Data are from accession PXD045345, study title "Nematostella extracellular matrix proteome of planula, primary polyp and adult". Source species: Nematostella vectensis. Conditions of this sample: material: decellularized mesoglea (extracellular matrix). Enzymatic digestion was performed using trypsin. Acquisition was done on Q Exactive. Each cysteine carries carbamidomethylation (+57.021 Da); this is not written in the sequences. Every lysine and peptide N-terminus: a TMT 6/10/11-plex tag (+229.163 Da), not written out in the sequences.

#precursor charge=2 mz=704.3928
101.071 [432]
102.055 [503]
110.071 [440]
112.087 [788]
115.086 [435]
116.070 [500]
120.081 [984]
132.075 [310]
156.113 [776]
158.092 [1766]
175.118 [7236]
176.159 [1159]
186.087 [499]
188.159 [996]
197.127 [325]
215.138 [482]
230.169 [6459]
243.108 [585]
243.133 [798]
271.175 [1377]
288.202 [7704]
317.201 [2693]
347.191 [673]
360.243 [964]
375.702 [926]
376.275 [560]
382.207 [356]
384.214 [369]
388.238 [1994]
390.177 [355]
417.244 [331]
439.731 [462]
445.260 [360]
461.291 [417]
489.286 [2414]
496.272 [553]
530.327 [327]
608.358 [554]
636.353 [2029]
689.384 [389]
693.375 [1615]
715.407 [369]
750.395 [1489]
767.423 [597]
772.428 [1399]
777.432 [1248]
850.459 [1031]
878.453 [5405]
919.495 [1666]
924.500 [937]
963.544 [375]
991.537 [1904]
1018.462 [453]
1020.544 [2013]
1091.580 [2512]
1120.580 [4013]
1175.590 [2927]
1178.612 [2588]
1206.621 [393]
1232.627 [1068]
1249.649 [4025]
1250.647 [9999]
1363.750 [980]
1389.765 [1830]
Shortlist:
* SATFGGQLELR [99%]
Mass error: -0.7 ppm; Share of listed intensity explained: 64%; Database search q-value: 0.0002; Protein: MACPF domain-containing protein (NEMVEDRAFT_v1g196263, A7RF41); Position in protein: 304-314; Measured neutral mass: 1406.771 Da; Stretches of unproven order: none
Peak identities: y1 (175.118); y2 (288.202); y3 (417.244); y4 (530.327); y6 (715.407); y7 (772.428); y8 (919.495); y9 (1020.544); y10 (1091.580); b1 (317.201); b2 (388.238); b3 (489.286); b4 (636.353); b5 (693.375); b6 (750.395); b7 (878.453); b8 (991.537); b9 (1120.580); y1-NH3 (158.092); y2-NH3 (271.175); a2 (360.243); a3 (461.291); a4 (608.358); a7 (850.459); a8 (963.544); int GQ (186.087); int LE-CO (215.138); int GGQ (243.108); int LE (243.133); int FGGQ (390.177); immonium Q (101.071); immonium E (102.055); immonium R-NH3 (112.087); immonium F (120.081); intact tag (230.169)